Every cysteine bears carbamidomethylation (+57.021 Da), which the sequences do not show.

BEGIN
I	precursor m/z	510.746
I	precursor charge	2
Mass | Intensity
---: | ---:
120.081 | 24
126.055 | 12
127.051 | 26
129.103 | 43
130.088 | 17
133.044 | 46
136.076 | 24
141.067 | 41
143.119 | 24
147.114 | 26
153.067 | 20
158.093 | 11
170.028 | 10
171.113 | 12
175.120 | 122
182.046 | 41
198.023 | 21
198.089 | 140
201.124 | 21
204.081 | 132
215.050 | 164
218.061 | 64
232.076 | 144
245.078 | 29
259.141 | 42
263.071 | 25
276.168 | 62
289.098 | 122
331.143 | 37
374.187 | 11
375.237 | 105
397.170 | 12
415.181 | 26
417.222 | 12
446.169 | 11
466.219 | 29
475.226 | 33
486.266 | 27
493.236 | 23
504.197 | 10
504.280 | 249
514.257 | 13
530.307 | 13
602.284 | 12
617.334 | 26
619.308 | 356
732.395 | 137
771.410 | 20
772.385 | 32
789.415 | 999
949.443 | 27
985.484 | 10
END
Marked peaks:
mz,ion
789.415,y7
619.308,y5
504.280,y4
232.076,b2
732.395,y6
204.081,a2
175.120,y1
289.098,b3
375.237,y3
218.061,int CG
276.168,y2
133.044,imm. C(cam)
259.141,y2-17
331.143,int CGL
475.226,y8(2+)
772.385,y7-17
245.078,int DE
466.219,y8-18(2+)
486.266,y4-18
949.443,y8
415.181,int GLDE
143.119,int GL-28
201.124,int VT
771.410,y7-18
602.284,y5-17
171.113,int GL
158.093,y1-17
Peptide candidates: {"ACGLDEVTR": "confident"}
PTMs: only the fixed ones
Elemental formula: C40H69N13O16S
Calculated monoisotopic mass: 1019.4706 Da
Observed mass: 1019.477 Da
Order not fixed by the main ion series: none

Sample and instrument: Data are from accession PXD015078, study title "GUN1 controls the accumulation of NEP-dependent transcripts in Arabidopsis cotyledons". Sample origin: Arabidopsis thaliana. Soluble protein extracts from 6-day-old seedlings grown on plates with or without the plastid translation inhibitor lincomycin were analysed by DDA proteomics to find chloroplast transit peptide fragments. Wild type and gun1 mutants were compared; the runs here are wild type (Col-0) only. Conditions of this sample: strain: Col-0; genotype: wild type; material: seedlings (cotyledons); treatment: lincomycin; time: 6 days after sowing; extract: soluble protein fraction. Enzymatic digestion was performed using trypsin. The peptides were measured on Q Exactive.